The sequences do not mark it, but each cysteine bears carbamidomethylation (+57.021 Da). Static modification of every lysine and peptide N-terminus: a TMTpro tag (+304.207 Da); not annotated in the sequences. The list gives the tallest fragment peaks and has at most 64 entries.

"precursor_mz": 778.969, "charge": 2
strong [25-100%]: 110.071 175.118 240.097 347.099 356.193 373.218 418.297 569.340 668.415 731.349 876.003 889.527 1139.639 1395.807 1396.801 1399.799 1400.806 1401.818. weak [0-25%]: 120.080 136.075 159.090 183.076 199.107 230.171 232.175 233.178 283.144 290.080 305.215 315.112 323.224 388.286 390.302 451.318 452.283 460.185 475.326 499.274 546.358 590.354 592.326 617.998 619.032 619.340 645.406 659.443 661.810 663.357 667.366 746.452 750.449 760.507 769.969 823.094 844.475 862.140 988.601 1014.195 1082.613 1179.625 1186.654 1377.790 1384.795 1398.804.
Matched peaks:
  356.19 y3-17
  175.12 y1
  1139.64 y11
  889.53 b6
  569.34 y5
  373.22 y3
  418.30 b1
  668.42 y6
  659.44 b4
  988.60 b7
  390.30 a1
  546.36 b3
  475.33 b2
  305.22 cleaved tag
  1082.61 y10
  769.97 parent-18^2
Top hit: LGALTEVPVPTR
Match probability: 0.99
Lower-ranked matches: none
Mods: only the fixed ones | Matched intensity: 31% | Bond coverage: 8 of 11 | Protein match: Electrogenic sodium bicarbonate cotransporter 1 (SLC4A4, Q9Y6R1) | Taxon: Homo sapiens | Precursor neutral mass: 1555.923 Da | Termini: one end was not made by the enzyme | Order not fixed by the main ion series: T5-E6, P8-V9, P10-T11

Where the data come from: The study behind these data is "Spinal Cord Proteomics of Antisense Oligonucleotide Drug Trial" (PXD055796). The sample was sourced from Homo sapiens. Conditions of this sample: run type: fraction series; material: spinal cord tissue; extract: high-pH reversed-phase peptide fraction; fraction: 05. Protein digestion was performed with trypsin. Fragmentation: HCD; instrument: Orbitrap Astral.